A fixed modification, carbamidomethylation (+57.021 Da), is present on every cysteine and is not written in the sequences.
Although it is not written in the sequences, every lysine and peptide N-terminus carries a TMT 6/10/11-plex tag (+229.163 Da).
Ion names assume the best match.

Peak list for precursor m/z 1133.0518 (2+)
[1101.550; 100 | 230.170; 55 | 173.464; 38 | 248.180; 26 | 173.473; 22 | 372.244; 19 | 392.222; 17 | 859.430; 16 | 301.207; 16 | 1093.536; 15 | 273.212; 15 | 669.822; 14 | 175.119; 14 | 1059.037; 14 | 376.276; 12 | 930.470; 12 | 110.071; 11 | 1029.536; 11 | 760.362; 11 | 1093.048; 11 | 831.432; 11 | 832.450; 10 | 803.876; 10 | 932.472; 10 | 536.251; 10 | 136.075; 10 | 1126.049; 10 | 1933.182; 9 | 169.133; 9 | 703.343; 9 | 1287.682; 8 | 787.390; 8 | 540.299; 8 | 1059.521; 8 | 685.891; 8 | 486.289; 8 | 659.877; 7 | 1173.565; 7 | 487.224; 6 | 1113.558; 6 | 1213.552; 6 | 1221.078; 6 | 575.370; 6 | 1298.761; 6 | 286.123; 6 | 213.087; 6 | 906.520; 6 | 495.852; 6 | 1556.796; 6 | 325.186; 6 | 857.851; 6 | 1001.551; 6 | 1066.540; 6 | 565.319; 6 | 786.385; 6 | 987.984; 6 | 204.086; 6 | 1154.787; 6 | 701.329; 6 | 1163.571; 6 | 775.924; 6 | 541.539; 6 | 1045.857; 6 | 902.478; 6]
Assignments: 230.170 (cleaved tag), 372.244 (b2), 859.430 (b7), 301.207 (b1), 273.212 (a1), 175.119 (y1), 930.470 (b8), 1029.536 (b9), 760.362 (b6), 831.432 (a7), 703.343 (b5), 486.289 (b3), 487.224 (y4-17), 786.385 (y7-64), 902.478 (a8)
Top candidate: AANCGGVAVSGLEM[Oxidation]AQNSQR - 99%
Modifications: oxidation on M14
Formula: C87[13C]4H154N29[15N]O33S2
Error: +2.2 ppm
Bond coverage: 9 of 19
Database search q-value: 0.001
From protein: Glutamate dehydrogenase (CTHT_0027970, G0S7F6)
Location: 368-387
Residues whose order the peaks leave open: C4-G5, S10-Q19

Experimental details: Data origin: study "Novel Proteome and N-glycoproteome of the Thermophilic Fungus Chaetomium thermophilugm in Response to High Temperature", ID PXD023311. Species of origin: Thermochaetoides thermophila. enzyme=trypsin. Data were collected with HCD fragmentation on Q Exactive Plus.